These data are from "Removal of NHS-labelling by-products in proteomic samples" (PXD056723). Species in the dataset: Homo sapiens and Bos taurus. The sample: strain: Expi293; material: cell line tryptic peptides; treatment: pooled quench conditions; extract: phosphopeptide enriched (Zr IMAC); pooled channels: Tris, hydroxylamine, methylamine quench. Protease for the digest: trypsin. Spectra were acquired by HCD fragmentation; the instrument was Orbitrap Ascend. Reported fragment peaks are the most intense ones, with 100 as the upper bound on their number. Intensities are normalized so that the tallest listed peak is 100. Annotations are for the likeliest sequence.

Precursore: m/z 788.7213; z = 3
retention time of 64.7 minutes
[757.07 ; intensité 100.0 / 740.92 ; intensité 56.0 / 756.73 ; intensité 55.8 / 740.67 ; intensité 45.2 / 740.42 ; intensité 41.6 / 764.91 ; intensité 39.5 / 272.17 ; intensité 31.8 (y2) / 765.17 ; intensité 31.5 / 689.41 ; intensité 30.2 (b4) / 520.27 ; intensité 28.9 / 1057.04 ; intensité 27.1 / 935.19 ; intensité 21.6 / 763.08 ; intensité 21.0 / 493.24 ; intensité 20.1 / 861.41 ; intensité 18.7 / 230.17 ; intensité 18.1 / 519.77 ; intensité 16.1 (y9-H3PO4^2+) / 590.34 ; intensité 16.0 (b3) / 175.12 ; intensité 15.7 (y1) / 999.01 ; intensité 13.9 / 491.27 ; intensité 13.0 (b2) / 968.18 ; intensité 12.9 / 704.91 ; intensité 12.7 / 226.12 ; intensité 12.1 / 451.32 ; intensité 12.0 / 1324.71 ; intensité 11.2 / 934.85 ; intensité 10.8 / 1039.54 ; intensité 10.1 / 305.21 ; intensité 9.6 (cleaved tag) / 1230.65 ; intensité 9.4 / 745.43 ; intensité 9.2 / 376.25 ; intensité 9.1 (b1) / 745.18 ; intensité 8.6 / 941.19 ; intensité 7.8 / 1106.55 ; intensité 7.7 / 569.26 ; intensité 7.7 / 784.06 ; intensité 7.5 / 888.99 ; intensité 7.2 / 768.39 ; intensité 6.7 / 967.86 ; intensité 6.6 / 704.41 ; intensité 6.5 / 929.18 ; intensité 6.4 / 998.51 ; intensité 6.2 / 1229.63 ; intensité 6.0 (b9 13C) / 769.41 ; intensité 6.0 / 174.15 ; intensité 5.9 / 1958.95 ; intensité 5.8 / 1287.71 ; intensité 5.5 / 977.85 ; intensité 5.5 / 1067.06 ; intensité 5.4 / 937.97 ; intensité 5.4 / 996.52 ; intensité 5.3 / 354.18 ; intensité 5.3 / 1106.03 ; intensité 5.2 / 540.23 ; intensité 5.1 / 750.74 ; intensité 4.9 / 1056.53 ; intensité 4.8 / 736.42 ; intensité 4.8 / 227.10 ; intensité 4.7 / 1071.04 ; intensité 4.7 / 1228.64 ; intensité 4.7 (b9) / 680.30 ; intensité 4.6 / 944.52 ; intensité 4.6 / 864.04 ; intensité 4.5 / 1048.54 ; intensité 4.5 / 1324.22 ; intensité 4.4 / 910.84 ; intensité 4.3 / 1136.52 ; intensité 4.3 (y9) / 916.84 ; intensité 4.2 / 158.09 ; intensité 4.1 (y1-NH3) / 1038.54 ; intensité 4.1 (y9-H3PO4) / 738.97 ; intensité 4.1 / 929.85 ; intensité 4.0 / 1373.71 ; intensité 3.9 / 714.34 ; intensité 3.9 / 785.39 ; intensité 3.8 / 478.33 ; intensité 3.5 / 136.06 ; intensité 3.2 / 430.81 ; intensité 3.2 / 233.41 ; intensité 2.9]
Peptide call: [TMTpro]-ADVVPQQADPEFPRAS[Phospho]PR 90%
Mods: a TMTpro tag on the N-terminus and phosphorylation on S16
Theoretical neutral mass: 2363.1596 Da
Precursor mass error: -7.4 ppm
Matched intensity: 16%
Backbone bonds with an ion: 7 of 17
Protein match: Calmodulin-regulated spectrin-associated protein 1 (CAMSAP1, Q5T5Y3)
Precursor neutral mass: 2363.142 Da
Order not fixed by the main ion series: P5-D9, P10-S16